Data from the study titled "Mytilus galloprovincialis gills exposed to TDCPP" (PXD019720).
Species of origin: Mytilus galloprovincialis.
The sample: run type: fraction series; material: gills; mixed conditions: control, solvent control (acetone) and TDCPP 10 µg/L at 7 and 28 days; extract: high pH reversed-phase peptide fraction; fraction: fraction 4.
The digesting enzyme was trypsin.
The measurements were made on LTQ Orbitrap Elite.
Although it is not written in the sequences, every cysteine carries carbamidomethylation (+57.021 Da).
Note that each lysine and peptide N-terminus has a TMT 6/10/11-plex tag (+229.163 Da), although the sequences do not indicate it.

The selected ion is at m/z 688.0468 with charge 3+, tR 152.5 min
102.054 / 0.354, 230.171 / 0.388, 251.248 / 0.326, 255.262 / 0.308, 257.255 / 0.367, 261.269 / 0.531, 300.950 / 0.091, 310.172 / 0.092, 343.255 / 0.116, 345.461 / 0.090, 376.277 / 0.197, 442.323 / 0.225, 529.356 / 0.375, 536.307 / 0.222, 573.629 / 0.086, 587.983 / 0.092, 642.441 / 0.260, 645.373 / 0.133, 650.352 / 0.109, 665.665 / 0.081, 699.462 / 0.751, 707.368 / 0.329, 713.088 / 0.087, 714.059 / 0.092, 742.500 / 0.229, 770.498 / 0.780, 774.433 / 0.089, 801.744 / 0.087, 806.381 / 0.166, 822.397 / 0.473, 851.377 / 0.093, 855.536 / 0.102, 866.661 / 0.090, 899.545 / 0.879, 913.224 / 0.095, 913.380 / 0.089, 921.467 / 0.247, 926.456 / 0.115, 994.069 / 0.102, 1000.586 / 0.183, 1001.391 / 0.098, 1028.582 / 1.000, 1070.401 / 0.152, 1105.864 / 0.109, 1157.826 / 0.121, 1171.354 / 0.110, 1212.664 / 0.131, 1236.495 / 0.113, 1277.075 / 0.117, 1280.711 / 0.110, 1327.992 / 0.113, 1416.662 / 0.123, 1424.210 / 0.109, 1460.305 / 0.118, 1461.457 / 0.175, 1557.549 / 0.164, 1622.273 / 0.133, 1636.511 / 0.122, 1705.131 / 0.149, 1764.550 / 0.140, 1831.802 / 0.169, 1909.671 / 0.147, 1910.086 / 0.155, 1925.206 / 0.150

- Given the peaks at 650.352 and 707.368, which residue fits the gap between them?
  A residue mass of 57.021, that of glycine (G), matches the observed gap of 57.016.

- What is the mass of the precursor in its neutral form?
  (m/z − 1.00728) × 3 = 2061.119 Da.

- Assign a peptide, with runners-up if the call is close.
  LVSIGAEEIVDGNCK, probability 99%

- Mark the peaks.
  b8 = 1028.58, b7 = 899.55, b6 = 770.50, b5 = 699.46, y5 = 822.40, tag ion = 230.17, b3 = 529.36, Imm-E = 102.05, y4 = 707.37, b4 = 642.44, y6 = 921.47, a6 = 742.50, b2 = 442.32, y2 = 536.31, y1 = 376.28, a8 = 1000.59, b1 = 343.26, y3 = 650.35

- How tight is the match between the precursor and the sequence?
  Calculation gives m/z 688.0467, hence an error of +0.2 ppm.

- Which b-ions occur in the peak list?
  b1, b2, b3, b4, b5, b6, b7 and b8.

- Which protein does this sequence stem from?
  Calponin-homology (CH) domain-containing protein (MGAL_10B042695, A0A8B6EA34), residues 104 to 118.